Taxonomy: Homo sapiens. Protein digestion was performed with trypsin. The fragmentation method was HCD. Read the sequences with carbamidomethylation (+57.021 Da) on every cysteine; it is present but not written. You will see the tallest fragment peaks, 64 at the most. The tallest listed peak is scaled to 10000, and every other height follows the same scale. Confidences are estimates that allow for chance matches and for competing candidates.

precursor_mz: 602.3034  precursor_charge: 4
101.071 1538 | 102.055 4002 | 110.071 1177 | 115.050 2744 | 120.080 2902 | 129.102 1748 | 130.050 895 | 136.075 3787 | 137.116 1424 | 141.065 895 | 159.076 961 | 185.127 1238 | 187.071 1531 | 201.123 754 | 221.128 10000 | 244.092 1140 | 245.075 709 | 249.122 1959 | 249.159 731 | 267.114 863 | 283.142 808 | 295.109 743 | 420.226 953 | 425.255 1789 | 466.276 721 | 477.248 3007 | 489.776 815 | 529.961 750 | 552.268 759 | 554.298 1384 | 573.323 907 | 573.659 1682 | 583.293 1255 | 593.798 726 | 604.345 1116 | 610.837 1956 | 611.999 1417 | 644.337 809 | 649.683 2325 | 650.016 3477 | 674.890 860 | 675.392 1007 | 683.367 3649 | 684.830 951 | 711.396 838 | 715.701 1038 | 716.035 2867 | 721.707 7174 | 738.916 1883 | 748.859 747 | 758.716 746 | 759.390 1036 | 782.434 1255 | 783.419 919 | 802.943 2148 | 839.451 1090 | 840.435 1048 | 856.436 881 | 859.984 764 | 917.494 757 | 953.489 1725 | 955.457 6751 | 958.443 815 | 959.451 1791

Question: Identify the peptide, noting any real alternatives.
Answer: GGEDTNDLQQKLEEVRQPPPR (0.99)

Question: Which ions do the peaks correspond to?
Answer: 101.071 Q immonium, 102.055 E immonium, 115.050 b2, 244.092 b3, 425.255 y7(2+), 466.276 y4, 489.776 y8(2+), 554.298 y9(2+), 573.323 y14(3+), 573.659 y14(3+) M+1, 610.837 y10(2+), 649.683 y16(3+), 650.016 y16(3+) M+1, 674.890 y11(2+), 675.392 y11(2+) M+1, 683.367 y17(3+), 721.707 y18(3+), 738.916 y12(2+), 802.943 y13(2+)

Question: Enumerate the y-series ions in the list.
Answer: y4, y7, y8, y9, y10, y11, y12, y13, y14, y16, y17 and y18.